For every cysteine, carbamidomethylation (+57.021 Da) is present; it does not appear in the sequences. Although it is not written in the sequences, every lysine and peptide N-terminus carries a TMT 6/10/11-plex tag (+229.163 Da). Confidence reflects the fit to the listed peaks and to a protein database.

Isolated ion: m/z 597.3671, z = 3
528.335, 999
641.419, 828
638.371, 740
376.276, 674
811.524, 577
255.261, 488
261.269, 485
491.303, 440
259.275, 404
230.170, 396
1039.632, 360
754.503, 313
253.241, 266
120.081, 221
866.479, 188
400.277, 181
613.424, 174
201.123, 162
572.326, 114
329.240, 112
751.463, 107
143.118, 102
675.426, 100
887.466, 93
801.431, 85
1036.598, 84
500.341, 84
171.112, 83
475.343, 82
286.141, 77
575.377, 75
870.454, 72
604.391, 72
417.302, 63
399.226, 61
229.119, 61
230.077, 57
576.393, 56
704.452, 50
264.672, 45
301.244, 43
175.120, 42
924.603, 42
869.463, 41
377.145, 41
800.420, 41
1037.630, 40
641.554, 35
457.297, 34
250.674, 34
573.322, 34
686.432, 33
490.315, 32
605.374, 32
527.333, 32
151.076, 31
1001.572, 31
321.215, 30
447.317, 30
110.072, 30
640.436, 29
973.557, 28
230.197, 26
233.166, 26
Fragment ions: 376.276: y1; 491.303: y2; 638.371: y3; 751.463: y4; 866.479: y5; 1036.598: y7; 329.240: b1; 400.277: b2; 528.335: b3; 641.419: b4; 754.503: b5; 811.524: b6; 924.603: b7; 1039.632: b8; 301.244: a1; 500.341: a3; 613.424: a4; 143.118: int LG-CO; 171.112: int LG; 201.123: int ID-CO; 229.119: int ID; 286.141: int GID; 399.226: int LGID; 120.081: imm. F; 230.170: tag ion
First choice: VAQILGIDIFDK
Assignment confidence: confident
Modifications: only the fixed ones
Chemical formula: C78[13C]8H142N16[15N]2O22
Monoisotopic mass: 1789.0755 Da
Intensity explained: 68%
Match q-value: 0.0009
From protein: Zinc finger protein 318 (Znf318, Q99PP2)
Protein positions: 999-1010
Species: Mus musculus

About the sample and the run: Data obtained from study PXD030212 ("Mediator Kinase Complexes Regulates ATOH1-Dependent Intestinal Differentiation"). The analysed material came from Mus musculus. Experimental condition: material: small intestinal organoids. The digestion used trypsin. Analysis was carried out on Orbitrap Exploris 480.